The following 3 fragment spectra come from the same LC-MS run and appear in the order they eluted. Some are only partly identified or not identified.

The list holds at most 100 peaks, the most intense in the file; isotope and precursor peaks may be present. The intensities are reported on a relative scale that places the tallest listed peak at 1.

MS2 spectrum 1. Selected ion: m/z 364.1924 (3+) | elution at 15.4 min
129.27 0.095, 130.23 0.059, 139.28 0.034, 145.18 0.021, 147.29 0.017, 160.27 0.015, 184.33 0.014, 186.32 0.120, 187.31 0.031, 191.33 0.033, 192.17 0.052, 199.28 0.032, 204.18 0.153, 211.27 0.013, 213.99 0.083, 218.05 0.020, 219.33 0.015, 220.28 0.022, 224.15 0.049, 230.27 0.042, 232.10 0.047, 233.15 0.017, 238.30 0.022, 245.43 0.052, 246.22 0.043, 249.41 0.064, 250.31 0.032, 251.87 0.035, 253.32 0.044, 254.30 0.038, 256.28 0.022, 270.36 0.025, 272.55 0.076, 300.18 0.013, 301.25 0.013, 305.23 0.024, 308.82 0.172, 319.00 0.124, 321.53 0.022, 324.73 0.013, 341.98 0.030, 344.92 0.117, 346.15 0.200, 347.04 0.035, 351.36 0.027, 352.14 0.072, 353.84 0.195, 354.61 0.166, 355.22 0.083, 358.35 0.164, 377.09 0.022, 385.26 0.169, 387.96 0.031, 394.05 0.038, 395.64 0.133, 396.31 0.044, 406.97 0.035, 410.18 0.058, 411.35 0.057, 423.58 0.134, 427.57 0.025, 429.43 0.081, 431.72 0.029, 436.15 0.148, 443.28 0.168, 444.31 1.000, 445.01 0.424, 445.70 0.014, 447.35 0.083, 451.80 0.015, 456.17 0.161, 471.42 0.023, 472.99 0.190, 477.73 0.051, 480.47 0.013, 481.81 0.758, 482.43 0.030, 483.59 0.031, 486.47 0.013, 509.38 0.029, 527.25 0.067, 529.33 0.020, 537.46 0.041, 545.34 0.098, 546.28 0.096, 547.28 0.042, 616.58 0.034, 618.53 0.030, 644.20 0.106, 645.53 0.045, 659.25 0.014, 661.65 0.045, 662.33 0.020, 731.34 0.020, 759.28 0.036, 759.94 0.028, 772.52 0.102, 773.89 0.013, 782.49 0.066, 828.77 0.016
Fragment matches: 204.18 = y_2; 270.36 = b_2; 319.00 = y_3; 353.84 = y_6^2; 358.35 = precursor-18^3; 385.26 = b_3; 444.31 = b_7^2; 447.35 = y_4; 472.99 = b_8^2; 545.34 = b_4; 644.20 = b_5; 772.52 = b_6
What it could be:
1. IRDC[Carbamidomethyl]VKN[Deamidated]GK | 99%

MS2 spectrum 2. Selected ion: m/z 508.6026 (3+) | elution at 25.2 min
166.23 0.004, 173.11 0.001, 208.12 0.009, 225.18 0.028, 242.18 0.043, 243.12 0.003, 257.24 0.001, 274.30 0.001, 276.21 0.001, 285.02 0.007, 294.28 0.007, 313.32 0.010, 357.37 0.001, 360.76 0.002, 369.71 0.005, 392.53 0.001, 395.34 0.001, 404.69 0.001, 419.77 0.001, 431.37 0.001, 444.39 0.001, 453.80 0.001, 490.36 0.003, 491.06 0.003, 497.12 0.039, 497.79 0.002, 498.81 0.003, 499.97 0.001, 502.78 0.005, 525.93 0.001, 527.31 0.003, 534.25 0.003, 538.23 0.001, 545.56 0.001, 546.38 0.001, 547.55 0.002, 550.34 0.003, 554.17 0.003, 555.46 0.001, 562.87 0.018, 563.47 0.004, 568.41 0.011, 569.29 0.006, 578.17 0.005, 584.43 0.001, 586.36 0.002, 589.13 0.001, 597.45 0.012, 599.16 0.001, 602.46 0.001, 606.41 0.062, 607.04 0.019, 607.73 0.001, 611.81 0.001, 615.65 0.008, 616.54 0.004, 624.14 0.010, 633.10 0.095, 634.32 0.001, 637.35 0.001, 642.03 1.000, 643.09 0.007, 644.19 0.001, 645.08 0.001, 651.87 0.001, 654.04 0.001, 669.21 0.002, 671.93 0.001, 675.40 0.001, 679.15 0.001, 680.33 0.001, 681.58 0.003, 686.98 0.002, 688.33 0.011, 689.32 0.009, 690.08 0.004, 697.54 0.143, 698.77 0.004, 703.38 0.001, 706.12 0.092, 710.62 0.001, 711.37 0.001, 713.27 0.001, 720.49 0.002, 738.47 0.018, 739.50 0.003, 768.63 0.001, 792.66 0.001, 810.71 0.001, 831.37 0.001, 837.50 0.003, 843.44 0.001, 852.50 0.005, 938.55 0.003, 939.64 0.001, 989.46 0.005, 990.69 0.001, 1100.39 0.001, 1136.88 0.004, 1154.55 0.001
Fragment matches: 225.18 = b_2-17; 242.18 = b_2; 606.41 = y_11^2; 633.10 = y_12-18^2; 642.03 = y_12^2; 706.12 = y_13^2
What it could be:
1. IQASGETVGLHHFK | 90%

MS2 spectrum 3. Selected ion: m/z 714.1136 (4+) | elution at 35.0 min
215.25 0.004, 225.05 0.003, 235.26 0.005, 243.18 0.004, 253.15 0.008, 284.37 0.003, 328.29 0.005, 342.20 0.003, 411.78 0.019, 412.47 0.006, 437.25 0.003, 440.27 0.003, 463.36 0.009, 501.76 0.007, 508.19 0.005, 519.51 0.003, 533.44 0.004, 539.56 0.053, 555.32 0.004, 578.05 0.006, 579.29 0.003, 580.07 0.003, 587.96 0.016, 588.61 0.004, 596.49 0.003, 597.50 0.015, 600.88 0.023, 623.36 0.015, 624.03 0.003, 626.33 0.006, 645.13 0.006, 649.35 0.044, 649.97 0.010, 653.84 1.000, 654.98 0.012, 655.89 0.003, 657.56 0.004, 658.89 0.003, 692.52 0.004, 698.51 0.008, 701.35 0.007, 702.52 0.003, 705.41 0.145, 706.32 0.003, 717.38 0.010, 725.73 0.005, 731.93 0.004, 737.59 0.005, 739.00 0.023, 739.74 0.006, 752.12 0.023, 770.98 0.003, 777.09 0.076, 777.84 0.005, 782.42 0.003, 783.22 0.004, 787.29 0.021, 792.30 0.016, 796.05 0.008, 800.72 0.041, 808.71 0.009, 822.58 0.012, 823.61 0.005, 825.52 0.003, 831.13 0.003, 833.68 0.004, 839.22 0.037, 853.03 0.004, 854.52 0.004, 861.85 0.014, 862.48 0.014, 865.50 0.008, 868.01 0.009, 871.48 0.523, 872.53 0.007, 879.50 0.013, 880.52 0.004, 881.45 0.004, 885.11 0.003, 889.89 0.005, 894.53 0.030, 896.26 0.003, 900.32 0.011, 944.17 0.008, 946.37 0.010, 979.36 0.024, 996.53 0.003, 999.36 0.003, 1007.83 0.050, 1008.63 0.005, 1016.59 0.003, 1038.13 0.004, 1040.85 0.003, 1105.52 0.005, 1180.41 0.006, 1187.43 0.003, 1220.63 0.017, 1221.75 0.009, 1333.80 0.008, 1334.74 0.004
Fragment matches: 705.41 = y_6; 706.32 = y_6 13C; 752.12 = b_7; 979.36 = b_9-17
What it could be:
1. PDANTRPEDLWAAHSKPVYPLPHNK | 50%
2. none of these | 50%

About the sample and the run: Source species: Arabidopsis thaliana. The study examines autophosphorylation sites of recombinant Arabidopsis phototropin2 (Phot2). Wild-type Phot2 or a kinase-dead derivative (Phot2-DN) was incubated with ATP under different conditions, such as blue light or darkness, and then analysed for phosphorylation. Recorded for this sample: material: recombinant phototropin2 protein; genotype: wild type Phot2. The protease used was trypsin. Mass spectrometer: LTQ Orbitrap. Fragmentation method: CID. Fragment masses are of low resolution, good to about 0.5 m/z.